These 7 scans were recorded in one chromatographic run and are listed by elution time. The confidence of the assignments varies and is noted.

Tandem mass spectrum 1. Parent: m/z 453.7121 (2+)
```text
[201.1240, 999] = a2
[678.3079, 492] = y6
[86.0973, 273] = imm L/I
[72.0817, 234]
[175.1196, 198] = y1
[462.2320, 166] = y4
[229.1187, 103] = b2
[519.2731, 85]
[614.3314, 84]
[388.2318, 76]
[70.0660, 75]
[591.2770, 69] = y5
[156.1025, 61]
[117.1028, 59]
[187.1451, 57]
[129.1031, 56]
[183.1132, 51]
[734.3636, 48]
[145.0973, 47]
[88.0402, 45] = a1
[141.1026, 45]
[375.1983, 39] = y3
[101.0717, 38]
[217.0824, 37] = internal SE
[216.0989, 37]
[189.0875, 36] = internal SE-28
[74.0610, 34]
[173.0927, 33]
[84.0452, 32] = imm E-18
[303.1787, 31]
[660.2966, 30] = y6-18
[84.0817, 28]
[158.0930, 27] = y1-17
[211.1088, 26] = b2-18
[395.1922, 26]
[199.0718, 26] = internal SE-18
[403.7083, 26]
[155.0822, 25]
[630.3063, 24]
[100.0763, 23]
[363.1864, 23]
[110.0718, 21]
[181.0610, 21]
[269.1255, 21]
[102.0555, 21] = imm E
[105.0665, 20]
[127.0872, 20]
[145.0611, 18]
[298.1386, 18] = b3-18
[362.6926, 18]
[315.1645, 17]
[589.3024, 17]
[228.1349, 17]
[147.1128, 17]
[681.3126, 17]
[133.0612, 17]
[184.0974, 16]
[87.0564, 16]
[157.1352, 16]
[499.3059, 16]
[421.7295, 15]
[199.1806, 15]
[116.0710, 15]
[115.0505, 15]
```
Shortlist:
  DISESAER	0.85
  none of these	0.15
Mods: none
Observed mass: 905.410 Da
Residues the ladder does not order: D1-I2, A6-E7

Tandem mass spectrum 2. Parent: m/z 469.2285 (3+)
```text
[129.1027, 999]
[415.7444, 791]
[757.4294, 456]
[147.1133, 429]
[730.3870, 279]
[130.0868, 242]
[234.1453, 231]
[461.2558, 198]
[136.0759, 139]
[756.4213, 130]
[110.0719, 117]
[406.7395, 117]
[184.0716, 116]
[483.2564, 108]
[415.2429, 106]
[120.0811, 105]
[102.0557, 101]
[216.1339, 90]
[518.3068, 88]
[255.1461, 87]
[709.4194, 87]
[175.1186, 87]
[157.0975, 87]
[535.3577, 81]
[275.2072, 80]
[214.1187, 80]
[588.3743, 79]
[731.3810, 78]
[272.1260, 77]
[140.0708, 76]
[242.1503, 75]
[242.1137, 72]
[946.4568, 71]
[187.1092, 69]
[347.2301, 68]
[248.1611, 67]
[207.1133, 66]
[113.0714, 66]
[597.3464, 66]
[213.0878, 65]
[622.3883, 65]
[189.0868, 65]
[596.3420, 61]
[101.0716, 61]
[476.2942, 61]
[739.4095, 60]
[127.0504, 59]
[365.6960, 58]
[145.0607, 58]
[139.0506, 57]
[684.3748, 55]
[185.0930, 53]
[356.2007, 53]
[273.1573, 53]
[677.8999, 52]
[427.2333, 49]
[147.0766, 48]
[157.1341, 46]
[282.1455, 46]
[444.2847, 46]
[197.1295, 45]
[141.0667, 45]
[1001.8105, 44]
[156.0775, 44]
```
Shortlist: not identified
Observed mass: 1404.664 Da

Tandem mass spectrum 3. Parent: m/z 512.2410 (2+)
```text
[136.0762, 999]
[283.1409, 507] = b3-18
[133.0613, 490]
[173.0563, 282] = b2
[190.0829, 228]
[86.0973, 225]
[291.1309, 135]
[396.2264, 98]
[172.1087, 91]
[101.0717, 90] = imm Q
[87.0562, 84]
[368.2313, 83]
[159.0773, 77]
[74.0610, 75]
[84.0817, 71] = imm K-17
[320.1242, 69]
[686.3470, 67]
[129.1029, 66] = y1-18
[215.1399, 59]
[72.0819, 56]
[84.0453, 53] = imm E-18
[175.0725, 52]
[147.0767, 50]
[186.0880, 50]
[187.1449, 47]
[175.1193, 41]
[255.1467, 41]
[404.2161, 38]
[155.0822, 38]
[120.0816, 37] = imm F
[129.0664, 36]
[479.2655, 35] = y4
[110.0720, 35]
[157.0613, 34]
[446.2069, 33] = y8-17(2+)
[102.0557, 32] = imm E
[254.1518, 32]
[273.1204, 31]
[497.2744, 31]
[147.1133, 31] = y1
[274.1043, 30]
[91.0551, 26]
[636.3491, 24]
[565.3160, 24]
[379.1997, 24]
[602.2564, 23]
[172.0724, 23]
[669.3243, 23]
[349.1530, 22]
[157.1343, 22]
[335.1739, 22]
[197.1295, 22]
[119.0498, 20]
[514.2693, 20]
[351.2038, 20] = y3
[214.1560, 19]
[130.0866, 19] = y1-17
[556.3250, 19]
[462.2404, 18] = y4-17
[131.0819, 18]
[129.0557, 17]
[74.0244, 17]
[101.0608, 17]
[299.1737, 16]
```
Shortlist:
  DGKDEQGFK	0.40
  none of these	0.60
Observed mass: 1022.467 Da

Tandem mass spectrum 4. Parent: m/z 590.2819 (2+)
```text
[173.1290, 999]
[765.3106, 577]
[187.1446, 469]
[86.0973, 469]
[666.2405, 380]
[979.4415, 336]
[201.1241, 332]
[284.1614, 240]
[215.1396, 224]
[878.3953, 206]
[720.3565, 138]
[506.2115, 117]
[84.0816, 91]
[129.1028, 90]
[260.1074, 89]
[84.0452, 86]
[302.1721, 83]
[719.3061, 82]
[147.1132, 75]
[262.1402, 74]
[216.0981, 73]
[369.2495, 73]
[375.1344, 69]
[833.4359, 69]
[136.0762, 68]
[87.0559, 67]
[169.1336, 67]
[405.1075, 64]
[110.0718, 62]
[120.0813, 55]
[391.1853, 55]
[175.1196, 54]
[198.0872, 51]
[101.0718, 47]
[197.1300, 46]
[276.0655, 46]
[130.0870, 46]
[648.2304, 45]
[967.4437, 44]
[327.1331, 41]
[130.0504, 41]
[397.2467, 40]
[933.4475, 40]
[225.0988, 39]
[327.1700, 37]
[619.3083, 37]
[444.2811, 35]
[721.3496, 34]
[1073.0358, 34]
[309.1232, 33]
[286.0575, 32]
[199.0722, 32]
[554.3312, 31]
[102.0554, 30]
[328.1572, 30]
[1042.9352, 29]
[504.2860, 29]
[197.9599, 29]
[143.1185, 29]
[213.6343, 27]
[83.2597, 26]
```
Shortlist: no peptide assigned
Observed mass: 1178.549 Da

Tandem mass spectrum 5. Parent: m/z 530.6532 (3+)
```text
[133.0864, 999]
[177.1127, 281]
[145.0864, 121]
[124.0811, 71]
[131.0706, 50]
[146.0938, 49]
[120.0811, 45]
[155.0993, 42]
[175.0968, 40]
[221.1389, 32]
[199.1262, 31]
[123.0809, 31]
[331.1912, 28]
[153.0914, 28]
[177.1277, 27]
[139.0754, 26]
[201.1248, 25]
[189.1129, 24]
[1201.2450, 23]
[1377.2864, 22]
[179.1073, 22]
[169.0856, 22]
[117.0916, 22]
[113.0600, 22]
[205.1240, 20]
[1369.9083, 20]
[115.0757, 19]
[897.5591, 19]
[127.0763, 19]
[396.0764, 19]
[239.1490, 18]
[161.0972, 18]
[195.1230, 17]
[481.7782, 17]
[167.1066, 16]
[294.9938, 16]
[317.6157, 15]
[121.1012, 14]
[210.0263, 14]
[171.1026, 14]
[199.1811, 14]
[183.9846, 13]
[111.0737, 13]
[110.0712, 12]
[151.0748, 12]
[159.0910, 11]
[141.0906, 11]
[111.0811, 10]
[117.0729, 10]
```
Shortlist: no reliable match
Observed mass: 1588.938 Da

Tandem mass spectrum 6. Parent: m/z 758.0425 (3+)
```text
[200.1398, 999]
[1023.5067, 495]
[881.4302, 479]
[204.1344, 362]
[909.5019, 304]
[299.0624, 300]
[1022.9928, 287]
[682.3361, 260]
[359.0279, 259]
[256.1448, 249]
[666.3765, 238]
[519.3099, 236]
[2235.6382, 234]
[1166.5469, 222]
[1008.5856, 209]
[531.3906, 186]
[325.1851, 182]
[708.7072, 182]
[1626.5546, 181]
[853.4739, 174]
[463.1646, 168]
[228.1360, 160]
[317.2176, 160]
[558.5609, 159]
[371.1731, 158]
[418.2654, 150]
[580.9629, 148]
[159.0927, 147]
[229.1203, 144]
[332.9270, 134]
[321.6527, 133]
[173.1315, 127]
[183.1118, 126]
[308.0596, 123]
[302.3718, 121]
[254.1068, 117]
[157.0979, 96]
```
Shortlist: no reliable match
Observed mass: 2271.106 Da

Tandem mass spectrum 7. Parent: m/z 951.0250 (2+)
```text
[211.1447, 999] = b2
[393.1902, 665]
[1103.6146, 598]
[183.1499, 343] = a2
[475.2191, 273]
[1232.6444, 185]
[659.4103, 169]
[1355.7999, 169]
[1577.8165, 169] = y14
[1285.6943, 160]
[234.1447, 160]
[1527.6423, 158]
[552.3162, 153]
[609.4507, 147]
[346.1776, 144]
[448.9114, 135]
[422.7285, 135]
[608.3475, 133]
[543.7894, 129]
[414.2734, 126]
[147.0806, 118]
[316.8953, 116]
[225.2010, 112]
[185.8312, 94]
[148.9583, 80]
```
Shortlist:
  IPIKSHDVGAVVHEMLR	0.55
  none of these	0.45
Observed mass: 1900.035 Da

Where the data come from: Sample origin: Fusarium graminearum. Recorded for this sample: extract: stress granule-enriched fraction. The protein sample was treated with trypsin for digestion. The mass spectrometer was Q Exactive.